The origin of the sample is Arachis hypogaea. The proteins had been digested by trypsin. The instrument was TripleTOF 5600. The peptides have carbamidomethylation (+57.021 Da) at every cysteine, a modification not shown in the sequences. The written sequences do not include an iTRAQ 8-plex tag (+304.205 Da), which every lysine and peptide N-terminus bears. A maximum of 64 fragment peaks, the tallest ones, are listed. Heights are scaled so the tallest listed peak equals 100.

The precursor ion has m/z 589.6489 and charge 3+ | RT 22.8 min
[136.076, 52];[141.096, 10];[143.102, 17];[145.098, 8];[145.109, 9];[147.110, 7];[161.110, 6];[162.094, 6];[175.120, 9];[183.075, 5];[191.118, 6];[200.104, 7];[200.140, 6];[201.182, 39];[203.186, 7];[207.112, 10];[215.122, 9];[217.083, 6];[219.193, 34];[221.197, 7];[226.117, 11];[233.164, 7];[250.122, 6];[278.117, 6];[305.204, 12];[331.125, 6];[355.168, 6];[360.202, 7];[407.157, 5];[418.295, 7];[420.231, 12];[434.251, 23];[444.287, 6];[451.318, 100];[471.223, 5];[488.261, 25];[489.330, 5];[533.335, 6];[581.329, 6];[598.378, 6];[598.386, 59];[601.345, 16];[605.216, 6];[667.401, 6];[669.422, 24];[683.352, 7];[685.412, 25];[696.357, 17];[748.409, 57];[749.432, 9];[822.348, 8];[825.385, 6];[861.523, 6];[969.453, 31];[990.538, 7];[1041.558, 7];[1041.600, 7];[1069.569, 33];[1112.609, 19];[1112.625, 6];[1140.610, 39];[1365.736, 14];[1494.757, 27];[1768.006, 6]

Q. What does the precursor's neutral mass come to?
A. 1765.925 Da, found by subtracting 1.00728 from the m/z and multiplying the difference by 3.

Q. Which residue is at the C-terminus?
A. Residue: lysine (K).

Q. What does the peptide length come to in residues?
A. Residue count: 10.

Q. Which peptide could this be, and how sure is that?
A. {"EFDESGISFK": 0.99}

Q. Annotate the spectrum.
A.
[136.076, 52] [?];[141.096, 10] [?];[143.102, 17] [?];[145.098, 8] [?];[145.109, 9] [?];[147.110, 7] [?];[161.110, 6] [?];[162.094, 6] [?];[175.120, 9] [?];[183.075, 5] [?];[191.118, 6] [?];[200.104, 7] [?];[200.140, 6] [?];[201.182, 39] [?];[203.186, 7] [?];[207.112, 10] [?];[215.122, 9] [?];[217.083, 6] [?];[219.193, 34] [?];[221.197, 7] [?];[226.117, 11] [?];[233.164, 7] [?];[250.122, 6] [?];[278.117, 6] [?];[305.204, 12] [?];[331.125, 6] [?];[355.168, 6] [?];[360.202, 7] [?];[407.157, 5] [?];[418.295, 7] [?];[420.231, 12] [?];[434.251, 23] [b1];[444.287, 6] [?];[451.318, 100] [y1];[471.223, 5] [?];[488.261, 25] [?];[489.330, 5] [?];[533.335, 6] [?];[581.329, 6] [b2];[598.378, 6] [?];[598.386, 59] [y2];[601.345, 16] [?];[605.216, 6] [?];[667.401, 6] [y3-H2O];[669.422, 24] [?];[683.352, 7] [?];[685.412, 25] [y3];[696.357, 17] [b3];[748.409, 57] [?];[749.432, 9] [?];[822.348, 8] [?];[825.385, 6] [b4];[861.523, 6] [?];[969.453, 31] [b6];[990.538, 7] [?];[1041.558, 7] [?];[1041.600, 7] [?];[1069.569, 33] [?];[1112.609, 19] [?];[1112.625, 6] [?];[1140.610, 39] [?];[1365.736, 14] [?];[1494.757, 27] [?];[1768.006, 6] [?]